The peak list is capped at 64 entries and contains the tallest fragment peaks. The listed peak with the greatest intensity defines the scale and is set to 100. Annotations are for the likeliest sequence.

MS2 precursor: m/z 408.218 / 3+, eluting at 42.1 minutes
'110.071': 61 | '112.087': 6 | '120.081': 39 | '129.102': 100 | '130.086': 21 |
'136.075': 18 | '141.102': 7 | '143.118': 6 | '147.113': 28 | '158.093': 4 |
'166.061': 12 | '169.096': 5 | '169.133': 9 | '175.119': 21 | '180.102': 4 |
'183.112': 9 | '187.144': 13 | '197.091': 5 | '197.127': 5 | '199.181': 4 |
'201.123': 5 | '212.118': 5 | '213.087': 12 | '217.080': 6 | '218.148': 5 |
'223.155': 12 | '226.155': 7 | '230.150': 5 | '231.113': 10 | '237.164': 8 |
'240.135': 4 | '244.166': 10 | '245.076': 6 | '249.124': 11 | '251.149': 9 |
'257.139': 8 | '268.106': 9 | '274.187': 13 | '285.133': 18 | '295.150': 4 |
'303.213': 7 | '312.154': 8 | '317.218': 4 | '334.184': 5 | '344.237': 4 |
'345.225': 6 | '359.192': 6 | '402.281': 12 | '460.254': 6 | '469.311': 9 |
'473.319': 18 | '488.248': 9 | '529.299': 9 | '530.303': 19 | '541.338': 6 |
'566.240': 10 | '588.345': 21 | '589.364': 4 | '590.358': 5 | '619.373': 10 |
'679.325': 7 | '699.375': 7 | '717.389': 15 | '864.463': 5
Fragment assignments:
147.113,y1 +K
303.213,y2 +R
402.281,y3 +V
473.319,y4 +A
237.164,y4++
588.345,y5 +D
717.389,y6 +E
864.463,y7 +F
230.150,b2 +TK
359.192,b3 +E
180.102,b3++
129.102,y1-H2O
130.086,y1-NH3
699.375,y6-H2O
488.248,b4-H2O
112.087,R-NH3 immonium
120.081,F immonium
Best candidate: TKEFEDAVRK
Match confidence: secure, 99%
Explained intensity: 41% | Backbone bonds with an ion: 8 of 9 | Protein match: ER degradation-enhancing alpha-mannosidase-like protein 3 (Edem3, Q2HXL6) | Protein's organism: Mus musculus | Precursor neutral mass: 1221.632 Da | Order not fixed by the main ion series: T1-K2

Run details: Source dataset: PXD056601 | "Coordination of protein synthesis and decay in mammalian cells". The sample was taken from Mus musculus. The digest was prepared with trypsin. The mass spectrometer used was Orbitrap Exploris 480, with HCD as the fragmentation method.